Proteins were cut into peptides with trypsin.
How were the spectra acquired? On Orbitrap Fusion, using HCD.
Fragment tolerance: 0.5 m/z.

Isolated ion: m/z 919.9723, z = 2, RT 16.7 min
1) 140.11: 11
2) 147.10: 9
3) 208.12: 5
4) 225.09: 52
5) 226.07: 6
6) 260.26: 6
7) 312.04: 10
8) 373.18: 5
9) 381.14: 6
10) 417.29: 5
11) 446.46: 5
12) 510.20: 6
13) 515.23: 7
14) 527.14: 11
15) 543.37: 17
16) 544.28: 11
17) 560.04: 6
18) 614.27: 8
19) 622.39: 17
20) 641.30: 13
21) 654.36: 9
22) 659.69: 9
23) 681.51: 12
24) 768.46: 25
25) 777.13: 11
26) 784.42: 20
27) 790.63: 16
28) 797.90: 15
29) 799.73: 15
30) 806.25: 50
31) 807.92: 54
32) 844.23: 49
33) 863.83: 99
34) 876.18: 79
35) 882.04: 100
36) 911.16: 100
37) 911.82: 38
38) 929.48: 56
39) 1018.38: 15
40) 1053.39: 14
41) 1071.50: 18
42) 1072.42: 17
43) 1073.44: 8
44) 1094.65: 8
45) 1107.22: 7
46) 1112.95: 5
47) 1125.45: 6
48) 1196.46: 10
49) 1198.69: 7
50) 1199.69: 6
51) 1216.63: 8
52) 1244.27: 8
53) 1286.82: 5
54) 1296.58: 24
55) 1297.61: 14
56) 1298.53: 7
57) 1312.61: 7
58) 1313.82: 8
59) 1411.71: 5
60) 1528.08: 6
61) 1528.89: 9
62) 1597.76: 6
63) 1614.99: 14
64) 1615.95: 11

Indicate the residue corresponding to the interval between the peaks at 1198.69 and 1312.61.
Subtraction gives 113.92, which matches the residue mass of asparagine (N) (114.04).

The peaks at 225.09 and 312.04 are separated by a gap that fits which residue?
The spacing of 86.95 matches serine (S), whose residue mass is 87.03.

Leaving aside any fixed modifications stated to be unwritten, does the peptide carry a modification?
No, none to report.

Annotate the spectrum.
- 147.10: y1 +K
- 260.26: y2 +I
- 446.46: y4 +SV
- 543.37: y5 +P
- 768.46: y7 +PK
- 1198.69: y11
- 1312.61: y12 +N
- 1614.99: y15 +SSQ
- 807.92: y15++
- 876.18: y16++ +H
- 225.09: b2 +SH
- 312.04: b3 +S
- 527.14: b5 +SQ
- 641.30: b6 +N
- 1071.50: b10
- 1296.58: b12 +PK
- 790.63: b15++ +PSV
- 654.36: y6-NH3
- 1094.65: y10-NH3
- 1597.76: y15-NH3
- 208.12: b2-NH3
- 381.14: b4-H2O
- 510.20: b5-NH3
- 1053.39: b10-H2O
- 911.16: parent-H2O++
- 911.82: parent-NH3++
- 1199.69: y11 M+1
- 1297.61: b12 M+1
- 1615.95: y15 M+1

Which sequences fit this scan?
SHSSQNSQQSPKPSVIK
Probability: 0.99

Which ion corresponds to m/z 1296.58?
m/z 1296.58 is identified as b12, representing the first 12 residues (SHSSQNSQQSPK), charge 1+.

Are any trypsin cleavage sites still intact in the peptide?
Missed cleavages: none.

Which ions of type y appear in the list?
y1, y2, y4, y5, y7, y11, y12, y15 and y16.

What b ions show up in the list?
b2, b3, b5, b6, b10, b12 and b15.